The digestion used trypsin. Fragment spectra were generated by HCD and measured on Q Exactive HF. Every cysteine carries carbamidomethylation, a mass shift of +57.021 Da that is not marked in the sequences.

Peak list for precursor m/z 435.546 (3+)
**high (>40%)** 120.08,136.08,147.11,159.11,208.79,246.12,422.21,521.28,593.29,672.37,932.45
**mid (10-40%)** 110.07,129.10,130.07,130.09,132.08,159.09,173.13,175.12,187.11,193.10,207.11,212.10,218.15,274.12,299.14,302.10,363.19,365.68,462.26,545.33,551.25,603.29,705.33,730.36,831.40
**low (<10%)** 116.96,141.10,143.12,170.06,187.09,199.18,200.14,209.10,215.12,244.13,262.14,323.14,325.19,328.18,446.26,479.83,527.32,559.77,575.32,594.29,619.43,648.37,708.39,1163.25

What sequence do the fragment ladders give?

In neutral form, the 3+ precursor at m/z 435.546 has a mass of 1303.616 Da.

Series: y; read from: C-terminus; start: water plus a proton (19.018):
y1 147.11: +128.09 = K
y2 262.14: +115.03 = D
y3 363.19: +101.05 = T
y4 462.26: +99.07 = V
y5 593.29: +131.03 = M
y6 730.36: +137.07 = H
y7 831.40: +101.04 = T
y8 932.45: +101.05 = T
From the final y ion to the full peptide (MH+): 372.17 = a gap consistent with W + W

These singly charged ions give only part of the sequence: [372.17]TTHMVTDK.

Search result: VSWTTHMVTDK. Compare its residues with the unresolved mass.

372.17 Da is VSW, whose residues add up to 372.180.
Calculated mass 1303.623 Da; observed 1303.616 Da.

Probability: 99%
Peaks accounted for: 110.07 = immonium H, 129.10 = y1-H2O, 130.09 = y1-NH3, 147.11 = y1, 159.09 = immonium W, 159.11 = a2, 187.11 = b2, 244.13 = y2-H2O, 262.14 = y2, 363.19 = y3, 365.68 = y6^2+, 462.26 = y4, 551.25 = y9-NH3^2+, 559.77 = y9^2+, 593.29 = y5, 603.29 = y10^2+, 730.36 = y6, 831.40 = y7, 932.45 = y8